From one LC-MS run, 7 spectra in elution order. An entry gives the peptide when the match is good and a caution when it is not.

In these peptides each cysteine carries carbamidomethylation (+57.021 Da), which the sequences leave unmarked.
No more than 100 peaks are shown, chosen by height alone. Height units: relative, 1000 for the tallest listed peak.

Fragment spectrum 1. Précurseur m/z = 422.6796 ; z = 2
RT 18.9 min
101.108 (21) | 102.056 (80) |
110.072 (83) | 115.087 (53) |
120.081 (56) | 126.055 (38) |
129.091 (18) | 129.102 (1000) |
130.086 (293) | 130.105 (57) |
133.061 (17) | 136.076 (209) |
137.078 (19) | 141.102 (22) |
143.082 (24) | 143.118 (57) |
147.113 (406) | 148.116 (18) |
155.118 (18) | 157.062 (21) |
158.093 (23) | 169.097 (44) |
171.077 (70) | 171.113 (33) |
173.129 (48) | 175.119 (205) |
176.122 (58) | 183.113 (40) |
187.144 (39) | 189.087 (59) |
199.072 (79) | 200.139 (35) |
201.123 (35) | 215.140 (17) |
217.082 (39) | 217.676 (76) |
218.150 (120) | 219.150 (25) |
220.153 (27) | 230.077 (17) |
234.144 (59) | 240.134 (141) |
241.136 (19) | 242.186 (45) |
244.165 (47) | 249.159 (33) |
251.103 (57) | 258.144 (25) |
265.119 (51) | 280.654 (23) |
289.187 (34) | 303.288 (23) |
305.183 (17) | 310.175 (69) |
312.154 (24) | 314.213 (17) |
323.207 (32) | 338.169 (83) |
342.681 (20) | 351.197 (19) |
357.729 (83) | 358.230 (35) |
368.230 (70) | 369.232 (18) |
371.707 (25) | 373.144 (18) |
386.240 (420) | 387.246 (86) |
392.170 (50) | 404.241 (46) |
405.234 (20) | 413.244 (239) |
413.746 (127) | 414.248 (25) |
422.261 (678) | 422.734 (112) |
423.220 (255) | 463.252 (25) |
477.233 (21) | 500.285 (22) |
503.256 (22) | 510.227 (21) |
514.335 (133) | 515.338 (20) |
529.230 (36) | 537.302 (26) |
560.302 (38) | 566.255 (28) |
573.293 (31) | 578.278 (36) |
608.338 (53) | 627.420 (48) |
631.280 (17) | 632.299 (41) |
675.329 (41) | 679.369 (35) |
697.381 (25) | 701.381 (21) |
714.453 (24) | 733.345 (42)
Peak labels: 101.108 = K immonium, 129.102 = y1-H2O+, 130.086 = y1-NH3+, 130.105 = y1-H2O+ isotope, 136.076 = Y immonium, 137.078 = Y immonium isotope, 147.113 = y1+, 148.116 = y1+ isotope, 200.139 = y2-H2O+, 201.123 = y2-NH3+, 218.150 = y2+, 251.103 = a2+, 305.183 = y3+, 566.255 = y5+
Candidate: DYCTSAK, probability 45%

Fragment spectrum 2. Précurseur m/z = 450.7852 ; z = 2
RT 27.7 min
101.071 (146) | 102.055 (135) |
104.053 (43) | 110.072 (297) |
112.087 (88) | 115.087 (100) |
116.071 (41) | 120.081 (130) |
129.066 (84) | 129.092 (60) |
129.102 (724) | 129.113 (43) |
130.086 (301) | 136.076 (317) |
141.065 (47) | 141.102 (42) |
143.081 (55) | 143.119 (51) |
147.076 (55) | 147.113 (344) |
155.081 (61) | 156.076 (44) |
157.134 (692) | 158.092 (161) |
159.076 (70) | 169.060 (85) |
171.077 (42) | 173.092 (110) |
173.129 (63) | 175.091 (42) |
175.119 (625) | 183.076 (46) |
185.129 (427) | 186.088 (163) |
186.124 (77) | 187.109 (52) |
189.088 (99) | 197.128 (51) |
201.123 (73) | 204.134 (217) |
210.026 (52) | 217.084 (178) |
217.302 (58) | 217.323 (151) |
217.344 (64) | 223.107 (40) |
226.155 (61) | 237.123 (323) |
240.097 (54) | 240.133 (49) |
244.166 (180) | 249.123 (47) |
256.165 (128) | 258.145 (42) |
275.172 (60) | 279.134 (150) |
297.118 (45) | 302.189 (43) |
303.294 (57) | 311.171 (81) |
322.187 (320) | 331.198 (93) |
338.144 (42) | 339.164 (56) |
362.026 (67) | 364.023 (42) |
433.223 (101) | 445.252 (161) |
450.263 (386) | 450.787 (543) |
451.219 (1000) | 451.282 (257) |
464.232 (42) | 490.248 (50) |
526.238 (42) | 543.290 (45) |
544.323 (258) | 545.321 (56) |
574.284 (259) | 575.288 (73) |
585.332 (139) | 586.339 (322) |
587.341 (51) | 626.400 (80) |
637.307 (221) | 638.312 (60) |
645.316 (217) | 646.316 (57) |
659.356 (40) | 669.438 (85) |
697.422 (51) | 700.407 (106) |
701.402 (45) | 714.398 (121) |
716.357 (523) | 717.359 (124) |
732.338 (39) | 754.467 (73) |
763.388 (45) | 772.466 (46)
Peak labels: 101.071 = Q immonium, 102.055 = E immonium, 112.087 = R-NH3 immonium, 129.102 = y1-H2O+, 129.113 = R immonium, 130.086 = y1-NH3+, 147.113 = y1+, 258.145 = y2-NH3+, 275.172 = y2+, 450.787 = precursor++, 626.400 = b5+, 772.466 = y6+
Candidate: KVERLQK, probability 20% / RVLVTGAGK, probability 5%
The fragments do not clearly separate these candidates.
Probably co-isolated: ALAAGADSPK (2+, m/z 450.74): 185.129 = b2+, 244.166 = y2+, 256.165 = b3+, 331.198 = y3+, 574.284 = y6+, 645.316 = y7+, 716.357 = y8+

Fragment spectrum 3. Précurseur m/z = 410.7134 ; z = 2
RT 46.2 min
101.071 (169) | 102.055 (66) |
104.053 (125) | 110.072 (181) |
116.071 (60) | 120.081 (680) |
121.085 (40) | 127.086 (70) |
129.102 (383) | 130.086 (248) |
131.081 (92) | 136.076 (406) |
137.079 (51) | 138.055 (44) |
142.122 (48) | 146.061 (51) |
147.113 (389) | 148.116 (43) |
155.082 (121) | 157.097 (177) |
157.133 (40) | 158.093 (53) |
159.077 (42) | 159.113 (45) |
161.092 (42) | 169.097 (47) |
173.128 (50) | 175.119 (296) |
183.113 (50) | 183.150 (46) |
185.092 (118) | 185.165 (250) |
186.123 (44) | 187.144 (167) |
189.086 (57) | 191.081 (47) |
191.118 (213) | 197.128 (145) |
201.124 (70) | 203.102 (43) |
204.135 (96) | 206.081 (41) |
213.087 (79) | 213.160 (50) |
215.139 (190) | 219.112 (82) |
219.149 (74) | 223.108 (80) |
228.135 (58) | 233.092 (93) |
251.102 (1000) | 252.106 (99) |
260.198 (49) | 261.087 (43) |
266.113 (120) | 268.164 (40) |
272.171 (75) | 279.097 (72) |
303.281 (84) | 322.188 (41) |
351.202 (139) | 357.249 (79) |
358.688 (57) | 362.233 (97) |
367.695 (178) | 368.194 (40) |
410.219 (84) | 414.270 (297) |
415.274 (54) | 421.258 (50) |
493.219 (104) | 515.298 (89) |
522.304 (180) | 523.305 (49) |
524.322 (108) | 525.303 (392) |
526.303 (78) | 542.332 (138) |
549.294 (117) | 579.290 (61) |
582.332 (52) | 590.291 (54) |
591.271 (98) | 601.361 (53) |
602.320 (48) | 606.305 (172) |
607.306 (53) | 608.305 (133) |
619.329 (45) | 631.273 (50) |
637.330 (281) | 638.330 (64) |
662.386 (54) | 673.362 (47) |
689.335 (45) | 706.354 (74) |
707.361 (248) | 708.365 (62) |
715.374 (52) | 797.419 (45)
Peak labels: 101.071 = Q immonium, 129.102 = y1-H2O+, 130.086 = y1-NH3+, 136.076 = Y immonium, 137.079 = Y immonium isotope, 147.113 = y1+, 148.116 = y1+ isotope, 251.102 = a2+, 252.106 = a2+ isotope, 260.198 = y2+, 261.087 = b2-H2O+, 268.164 = internal GPL, 279.097 = b2+, 357.249 = y3+, 414.270 = y4+, 415.274 = y4+ isotope, 525.303 = y5-NH3+, 526.303 = y5-NH3+ isotope, 542.332 = y5+
Candidate: DYQGPLK, probability 90%
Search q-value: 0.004 | Protein match: ATP-citrate synthase (ACLY, P53396)

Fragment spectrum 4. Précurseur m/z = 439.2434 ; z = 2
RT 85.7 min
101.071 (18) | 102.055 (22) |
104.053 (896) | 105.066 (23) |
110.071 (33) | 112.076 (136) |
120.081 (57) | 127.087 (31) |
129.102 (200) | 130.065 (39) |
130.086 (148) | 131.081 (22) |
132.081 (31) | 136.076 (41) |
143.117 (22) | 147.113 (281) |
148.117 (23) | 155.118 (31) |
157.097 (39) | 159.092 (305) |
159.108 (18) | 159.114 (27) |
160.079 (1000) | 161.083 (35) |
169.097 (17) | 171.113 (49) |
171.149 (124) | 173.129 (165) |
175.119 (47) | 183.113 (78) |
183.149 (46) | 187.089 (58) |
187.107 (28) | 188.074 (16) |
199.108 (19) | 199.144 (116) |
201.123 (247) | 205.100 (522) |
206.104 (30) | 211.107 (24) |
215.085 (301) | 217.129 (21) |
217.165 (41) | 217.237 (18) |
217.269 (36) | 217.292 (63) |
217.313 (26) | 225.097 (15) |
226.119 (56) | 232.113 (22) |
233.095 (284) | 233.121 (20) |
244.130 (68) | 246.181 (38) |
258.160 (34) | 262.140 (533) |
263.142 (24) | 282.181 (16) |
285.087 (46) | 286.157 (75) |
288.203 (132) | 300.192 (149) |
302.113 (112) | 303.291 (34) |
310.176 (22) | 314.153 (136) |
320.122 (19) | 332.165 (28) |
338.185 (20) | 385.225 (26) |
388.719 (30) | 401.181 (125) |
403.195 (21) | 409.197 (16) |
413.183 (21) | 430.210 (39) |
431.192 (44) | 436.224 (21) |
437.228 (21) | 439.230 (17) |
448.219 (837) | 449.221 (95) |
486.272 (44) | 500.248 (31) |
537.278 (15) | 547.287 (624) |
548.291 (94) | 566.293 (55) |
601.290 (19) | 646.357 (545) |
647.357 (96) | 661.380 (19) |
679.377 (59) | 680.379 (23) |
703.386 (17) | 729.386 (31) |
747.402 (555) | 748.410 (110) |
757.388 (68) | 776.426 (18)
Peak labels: 136.076 = Y immonium, 171.113 = a2+, 175.119 = y1+, 199.108 = b2+, 288.203 = y2+, 388.719 = y6++, 566.293 = y4+, 679.377 = y5+, 680.379 = y5+ isotope, 776.426 = y6+
Candidate: TPLYDLR, probability 55%
Probably co-isolated: MTVVWDK (2+, m/z 439.73): 147.113 = y1+, 233.095 = b2+, 262.140 = y2+, 332.165 = b3+, 448.219 = y3+, 547.287 = y4+, 646.357 = y5+, 747.402 = y6+

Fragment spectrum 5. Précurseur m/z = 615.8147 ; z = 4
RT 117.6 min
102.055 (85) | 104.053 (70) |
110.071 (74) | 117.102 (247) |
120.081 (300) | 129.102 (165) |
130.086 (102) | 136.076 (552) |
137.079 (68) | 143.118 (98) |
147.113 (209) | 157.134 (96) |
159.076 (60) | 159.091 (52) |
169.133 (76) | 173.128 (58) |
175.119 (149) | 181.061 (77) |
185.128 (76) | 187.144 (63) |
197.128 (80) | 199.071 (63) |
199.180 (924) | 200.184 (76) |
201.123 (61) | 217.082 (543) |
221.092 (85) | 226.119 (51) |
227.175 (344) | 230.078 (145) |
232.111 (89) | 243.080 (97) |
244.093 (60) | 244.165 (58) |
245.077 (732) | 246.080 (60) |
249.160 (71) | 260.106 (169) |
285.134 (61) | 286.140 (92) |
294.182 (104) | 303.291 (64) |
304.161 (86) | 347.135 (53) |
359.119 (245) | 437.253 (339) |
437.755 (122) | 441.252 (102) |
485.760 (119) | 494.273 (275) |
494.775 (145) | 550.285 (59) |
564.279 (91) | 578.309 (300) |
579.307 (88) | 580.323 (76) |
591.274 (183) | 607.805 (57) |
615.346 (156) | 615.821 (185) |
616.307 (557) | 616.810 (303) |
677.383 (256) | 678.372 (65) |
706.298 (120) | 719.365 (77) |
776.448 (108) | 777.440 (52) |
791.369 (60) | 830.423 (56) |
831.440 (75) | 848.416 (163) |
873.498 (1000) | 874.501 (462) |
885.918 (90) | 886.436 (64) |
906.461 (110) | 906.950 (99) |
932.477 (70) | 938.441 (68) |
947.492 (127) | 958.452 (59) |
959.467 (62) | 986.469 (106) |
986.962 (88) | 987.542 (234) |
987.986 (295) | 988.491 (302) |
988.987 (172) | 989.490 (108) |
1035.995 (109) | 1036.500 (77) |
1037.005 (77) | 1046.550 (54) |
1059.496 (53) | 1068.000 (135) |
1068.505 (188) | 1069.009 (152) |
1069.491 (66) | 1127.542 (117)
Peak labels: no ion series assigned
Candidate: no peptide assigned

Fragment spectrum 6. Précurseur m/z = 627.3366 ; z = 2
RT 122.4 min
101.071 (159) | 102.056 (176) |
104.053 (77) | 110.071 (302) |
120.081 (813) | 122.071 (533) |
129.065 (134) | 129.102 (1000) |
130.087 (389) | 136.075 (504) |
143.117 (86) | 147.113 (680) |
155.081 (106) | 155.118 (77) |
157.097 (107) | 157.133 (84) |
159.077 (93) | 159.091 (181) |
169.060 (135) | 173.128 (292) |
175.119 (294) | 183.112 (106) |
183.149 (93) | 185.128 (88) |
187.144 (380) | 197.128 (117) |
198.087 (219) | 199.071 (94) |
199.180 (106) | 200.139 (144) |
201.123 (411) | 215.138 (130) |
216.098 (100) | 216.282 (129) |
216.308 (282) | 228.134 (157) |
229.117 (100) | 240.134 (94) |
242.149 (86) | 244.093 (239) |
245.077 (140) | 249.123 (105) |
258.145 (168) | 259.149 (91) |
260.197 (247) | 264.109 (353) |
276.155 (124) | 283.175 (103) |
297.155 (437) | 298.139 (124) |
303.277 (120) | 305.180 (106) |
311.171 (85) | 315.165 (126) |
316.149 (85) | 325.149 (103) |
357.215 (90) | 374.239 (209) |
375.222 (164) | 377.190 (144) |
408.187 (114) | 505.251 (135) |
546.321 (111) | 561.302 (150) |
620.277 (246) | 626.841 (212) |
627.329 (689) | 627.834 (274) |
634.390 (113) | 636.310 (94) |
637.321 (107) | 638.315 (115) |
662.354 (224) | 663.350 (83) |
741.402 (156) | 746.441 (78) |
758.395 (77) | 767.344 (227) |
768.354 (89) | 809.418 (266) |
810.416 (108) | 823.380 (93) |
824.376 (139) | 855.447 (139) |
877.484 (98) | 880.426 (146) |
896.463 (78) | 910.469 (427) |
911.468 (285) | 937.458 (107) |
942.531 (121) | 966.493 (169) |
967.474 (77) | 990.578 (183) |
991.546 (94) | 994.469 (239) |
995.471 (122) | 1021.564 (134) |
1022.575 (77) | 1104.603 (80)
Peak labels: 110.071 = H immonium, 129.102 = y1-H2O+, 130.087 = y1-NH3+, 147.113 = y1+, 157.133 = a2+, 159.091 = W immonium, 185.128 = b2+, 260.197 = y2+, 357.215 = y3-NH3+, 374.239 = y3+, 627.329 = precursor++, 627.834 = precursor++ isotope, 767.344 = b7+, 768.354 = b7+ isotope, 880.426 = b8+, 994.469 = b9+, 995.471 = b9+ isotope
Candidate: ALDGSHWLNIK, probability 60%

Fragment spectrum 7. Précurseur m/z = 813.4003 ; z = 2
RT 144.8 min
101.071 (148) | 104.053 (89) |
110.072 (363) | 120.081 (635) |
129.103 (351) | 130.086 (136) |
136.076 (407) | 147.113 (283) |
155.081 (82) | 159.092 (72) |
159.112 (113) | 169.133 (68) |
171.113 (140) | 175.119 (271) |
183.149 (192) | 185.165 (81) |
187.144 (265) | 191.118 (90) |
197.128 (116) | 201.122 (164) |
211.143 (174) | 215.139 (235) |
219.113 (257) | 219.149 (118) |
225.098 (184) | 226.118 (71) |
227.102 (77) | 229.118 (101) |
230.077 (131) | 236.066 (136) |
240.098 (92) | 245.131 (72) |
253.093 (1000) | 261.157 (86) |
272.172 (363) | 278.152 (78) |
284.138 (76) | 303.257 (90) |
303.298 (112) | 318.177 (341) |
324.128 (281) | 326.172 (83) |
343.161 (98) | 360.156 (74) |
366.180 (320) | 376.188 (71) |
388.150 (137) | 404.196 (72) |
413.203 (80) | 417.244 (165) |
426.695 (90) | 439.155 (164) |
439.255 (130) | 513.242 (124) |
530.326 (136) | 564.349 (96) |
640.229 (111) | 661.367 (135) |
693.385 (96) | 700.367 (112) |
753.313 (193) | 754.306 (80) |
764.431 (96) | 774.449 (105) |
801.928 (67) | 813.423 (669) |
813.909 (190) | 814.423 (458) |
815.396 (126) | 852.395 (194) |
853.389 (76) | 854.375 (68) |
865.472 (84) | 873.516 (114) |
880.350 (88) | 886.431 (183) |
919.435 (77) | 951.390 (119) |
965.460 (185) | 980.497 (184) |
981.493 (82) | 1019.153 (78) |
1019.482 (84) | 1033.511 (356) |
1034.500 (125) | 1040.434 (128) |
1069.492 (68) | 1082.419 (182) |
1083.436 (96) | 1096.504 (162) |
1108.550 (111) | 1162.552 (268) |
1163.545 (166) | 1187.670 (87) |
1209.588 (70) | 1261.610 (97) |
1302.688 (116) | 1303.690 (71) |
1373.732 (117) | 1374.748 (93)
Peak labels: no ion series assigned
Candidate: unknown
Several fragments fit a peptide of similar m/z: DHADSNIVIMLVGNK (2+, m/z 813.42): 147.113 = y1+, 253.093 = b2+, 261.157 = y2+, 318.177 = y3+, 324.128 = b3+, 417.244 = y4+, 439.155 = b4+, 530.326 = y5+, 640.229 = b6+, 661.367 = y6+, 753.313 = b7+, 774.449 = y7+, 1096.504 = b10+, 1209.588 = b11+

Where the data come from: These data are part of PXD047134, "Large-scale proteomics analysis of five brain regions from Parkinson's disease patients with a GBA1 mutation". Source organism: Homo sapiens. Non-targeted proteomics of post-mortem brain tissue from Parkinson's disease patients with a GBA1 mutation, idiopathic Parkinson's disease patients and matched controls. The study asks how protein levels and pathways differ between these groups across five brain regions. Protein digestion was performed with trypsin. Which instrument and fragmentation? Q Exactive HF and HCD.